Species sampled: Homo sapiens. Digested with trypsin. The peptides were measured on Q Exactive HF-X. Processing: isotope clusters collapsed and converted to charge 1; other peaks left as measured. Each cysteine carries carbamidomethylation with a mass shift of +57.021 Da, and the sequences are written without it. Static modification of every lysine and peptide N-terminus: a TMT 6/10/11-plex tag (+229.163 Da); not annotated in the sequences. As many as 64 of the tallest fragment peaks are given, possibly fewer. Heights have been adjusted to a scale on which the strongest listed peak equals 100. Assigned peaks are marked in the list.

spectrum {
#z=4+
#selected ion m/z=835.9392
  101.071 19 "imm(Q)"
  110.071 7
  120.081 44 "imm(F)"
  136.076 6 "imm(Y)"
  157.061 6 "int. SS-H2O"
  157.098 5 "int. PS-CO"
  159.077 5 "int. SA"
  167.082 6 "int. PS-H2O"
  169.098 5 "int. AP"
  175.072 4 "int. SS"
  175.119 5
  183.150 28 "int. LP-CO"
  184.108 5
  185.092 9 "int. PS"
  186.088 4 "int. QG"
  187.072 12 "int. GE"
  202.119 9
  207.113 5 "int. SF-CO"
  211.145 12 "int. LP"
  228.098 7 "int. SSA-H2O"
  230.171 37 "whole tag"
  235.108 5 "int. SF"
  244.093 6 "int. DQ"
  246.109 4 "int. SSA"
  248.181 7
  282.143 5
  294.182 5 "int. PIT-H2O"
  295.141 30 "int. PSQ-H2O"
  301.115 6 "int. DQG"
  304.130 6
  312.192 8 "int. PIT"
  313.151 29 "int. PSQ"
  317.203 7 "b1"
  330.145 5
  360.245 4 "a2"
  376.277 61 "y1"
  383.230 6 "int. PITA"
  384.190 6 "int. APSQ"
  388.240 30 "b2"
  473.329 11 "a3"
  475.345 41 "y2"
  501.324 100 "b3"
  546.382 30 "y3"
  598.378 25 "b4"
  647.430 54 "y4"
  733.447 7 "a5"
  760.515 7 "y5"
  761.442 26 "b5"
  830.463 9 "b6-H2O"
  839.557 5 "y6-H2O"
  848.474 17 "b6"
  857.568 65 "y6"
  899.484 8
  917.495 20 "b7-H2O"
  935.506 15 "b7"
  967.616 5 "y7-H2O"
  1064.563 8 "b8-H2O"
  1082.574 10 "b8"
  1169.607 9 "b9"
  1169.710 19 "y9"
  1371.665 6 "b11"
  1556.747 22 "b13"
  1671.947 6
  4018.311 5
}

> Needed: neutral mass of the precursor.
It comes to 3339.728 Da, via (m/z − 1.00728) × 4.

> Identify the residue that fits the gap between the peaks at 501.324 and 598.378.
Observed difference: 97.054. Matching residue: proline (P). Residue mass: 97.053.

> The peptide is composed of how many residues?
29 residues in total.

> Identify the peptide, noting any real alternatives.
SALPYSSFSSDQGLGESSAAPSQPITAVK
Assignment confidence: almost certain
Other possibilities: none

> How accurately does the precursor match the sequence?
The calculated m/z is 835.9383, so the error is +1.1 ppm.

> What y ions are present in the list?
y1, y2, y3, y4, y5, y6 and y9.